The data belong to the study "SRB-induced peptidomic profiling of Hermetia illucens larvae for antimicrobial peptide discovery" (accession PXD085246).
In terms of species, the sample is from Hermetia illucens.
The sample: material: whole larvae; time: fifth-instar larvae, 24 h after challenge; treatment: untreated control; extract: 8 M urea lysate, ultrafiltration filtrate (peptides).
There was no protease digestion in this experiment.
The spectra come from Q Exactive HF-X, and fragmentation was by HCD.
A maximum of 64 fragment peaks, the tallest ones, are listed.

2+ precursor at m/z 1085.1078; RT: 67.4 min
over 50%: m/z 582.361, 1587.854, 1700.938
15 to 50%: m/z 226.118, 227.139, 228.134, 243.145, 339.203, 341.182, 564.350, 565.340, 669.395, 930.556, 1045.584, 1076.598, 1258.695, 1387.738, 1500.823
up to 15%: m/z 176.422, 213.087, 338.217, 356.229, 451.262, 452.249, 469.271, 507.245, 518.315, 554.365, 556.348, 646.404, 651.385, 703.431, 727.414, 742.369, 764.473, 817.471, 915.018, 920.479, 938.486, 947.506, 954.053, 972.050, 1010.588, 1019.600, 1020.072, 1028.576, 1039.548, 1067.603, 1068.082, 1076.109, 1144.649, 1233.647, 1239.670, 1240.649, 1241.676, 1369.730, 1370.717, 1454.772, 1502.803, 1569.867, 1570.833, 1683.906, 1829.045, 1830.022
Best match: (ac)-ALNKLSIENVDLNGKRVLM (near certain)
PTMs: acetylation on the N-terminus | Mass error: +1.1 ppm | Share of listed intensity explained: 80% | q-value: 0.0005 | From protein: Phosphoglycerate kinase (HERILL_LOCUS10531, A0A7R8UWD7) | Protein positions: 2-20
Fragment annotation: b_2 = 227.139 | internal-LN = 228.134 | internal-NK = 243.145 | b_3 = 341.182 | internal-LNK = 356.229 | b_4-H2O = 451.262 | b_4-NH3 = 452.249 | b_4 = 469.271 | y_4 = 518.315 | a_5 = 554.365 | b_5-H2O = 564.350 | b_5-NH3 = 565.340 | b_5 = 582.361 | y_5 = 646.404 | b_6-H2O = 651.385 | b_6 = 669.395 | y_6 = 703.431 | b_7-H2O = 764.473 | y_7 = 817.471 | y_16++ = 915.018 | y_8 = 930.556 | y_17++ = 972.050 | b_18++ = 1010.588 | y_18-NH3++ = 1020.072 | y_18++ = 1028.576 | y_9 = 1045.584 | precursor-H2O++ = 1076.109 | precursor-NH3++ = 1076.598 | y_10 = 1144.649 | b_11 = 1239.670 | y_11-NH3 = 1241.676 | y_11 = 1258.695 | y_12-H2O = 1369.730 | y_12-NH3 = 1370.717 | y_12 = 1387.738 | y_13 = 1500.823 | y_14-NH3 = 1570.833 | y_14 = 1587.854 | y_15-NH3 = 1683.906 | y_15 = 1700.938 | y_16 = 1829.045
Another precursor seems to contribute: HPEGAHLPVPPPPQPIPDYI/2 at m/z 1086.07, with y_4 = 507.245 | b_7 = 742.369 | b_9 = 938.486 | y_9 = 1039.548 | y_11 = 1233.647